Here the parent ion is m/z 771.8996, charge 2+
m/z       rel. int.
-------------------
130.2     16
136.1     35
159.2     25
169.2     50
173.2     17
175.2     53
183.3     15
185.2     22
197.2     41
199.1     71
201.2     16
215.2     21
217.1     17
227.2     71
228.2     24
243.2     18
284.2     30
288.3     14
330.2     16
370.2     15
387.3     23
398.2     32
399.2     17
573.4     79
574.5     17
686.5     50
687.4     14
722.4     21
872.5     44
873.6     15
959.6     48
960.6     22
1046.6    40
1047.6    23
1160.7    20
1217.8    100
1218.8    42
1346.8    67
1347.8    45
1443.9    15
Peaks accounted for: 159.2 [imm W]; 169.2 [a2]; 175.2 [y1]; 197.2 [b2]; 288.3 [y2]; 387.3 [y3]; 573.4 [y5]; 574.5 [y5 13C]; 686.5 [y6]; 687.4 [y6 13C]; 722.4 [y13²⁺]; 872.5 [y7]; 873.6 [y7 13C]; 959.6 [y8]; 960.6 [y8 13C]; 1046.6 [y9]; 1047.6 [y9 13C]; 1160.7 [y10]; 1217.8 [y11]; 1218.8 [y11 13C]; 1346.8 [y12]; 1347.8 [y12 13C]; 1443.9 [y13]
Hits:
* VPEGNSSWLGEVIR [99%]
PTMs: none; Chemical formula: C68H107N19O22; Calculated monoisotopic mass: 1541.7838 Da; Error: +0.5 ppm; Explained intensity: 66%; Protein's organism: Apis mellifera; Observed mass: 1541.785 Da; Stretches of unproven order: G10-E11

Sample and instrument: Source species: Apis mellifera. Experimental condition: material: hemocytes; extract: cell-surface tryptic shaving peptides. Digestion of the proteins employed trypsin. Acquired on Orbitrap Exploris 240 with HCD. Fragment m/z values are accurate only to about 0.5.